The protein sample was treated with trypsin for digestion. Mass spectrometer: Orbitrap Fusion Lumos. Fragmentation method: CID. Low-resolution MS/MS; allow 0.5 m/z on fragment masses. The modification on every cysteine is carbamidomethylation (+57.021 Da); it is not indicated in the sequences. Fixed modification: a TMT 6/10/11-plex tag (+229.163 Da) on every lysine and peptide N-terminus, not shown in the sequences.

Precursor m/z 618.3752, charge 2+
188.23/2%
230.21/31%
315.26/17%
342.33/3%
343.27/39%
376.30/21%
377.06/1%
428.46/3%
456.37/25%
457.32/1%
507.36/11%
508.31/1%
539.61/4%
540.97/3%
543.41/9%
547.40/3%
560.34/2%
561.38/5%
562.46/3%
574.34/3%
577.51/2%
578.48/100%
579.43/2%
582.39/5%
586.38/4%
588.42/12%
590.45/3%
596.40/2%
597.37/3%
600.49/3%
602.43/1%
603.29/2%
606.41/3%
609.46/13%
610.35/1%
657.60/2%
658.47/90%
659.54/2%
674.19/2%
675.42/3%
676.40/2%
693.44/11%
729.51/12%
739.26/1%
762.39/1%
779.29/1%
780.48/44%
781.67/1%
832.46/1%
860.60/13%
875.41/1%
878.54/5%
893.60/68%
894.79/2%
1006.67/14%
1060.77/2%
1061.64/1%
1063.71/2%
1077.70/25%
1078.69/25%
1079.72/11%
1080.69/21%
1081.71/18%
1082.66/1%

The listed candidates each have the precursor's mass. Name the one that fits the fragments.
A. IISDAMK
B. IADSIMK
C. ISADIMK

IISDAMK, choice A.

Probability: 0.99
Annotation: 315.26 -> a1; 343.27 -> b1; 376.30 -> y1; 428.46 -> a2; 456.37 -> b2; 457.32 -> b2 isotope; 507.36 -> y2; 508.31 -> y2 isotope; 543.41 -> b3; 560.34 -> y3-18; 561.38 -> y3-17; 578.48 -> y3; 579.43 -> y3 isotope; 609.46 -> p-18^2+; 658.47 -> b4; 659.54 -> b4 isotope; 675.42 -> y4-18; 693.44 -> y4; 729.51 -> b5; 780.48 -> y5; 781.67 -> y5 isotope; 860.60 -> b6; 893.60 -> y6; 894.79 -> y6 isotope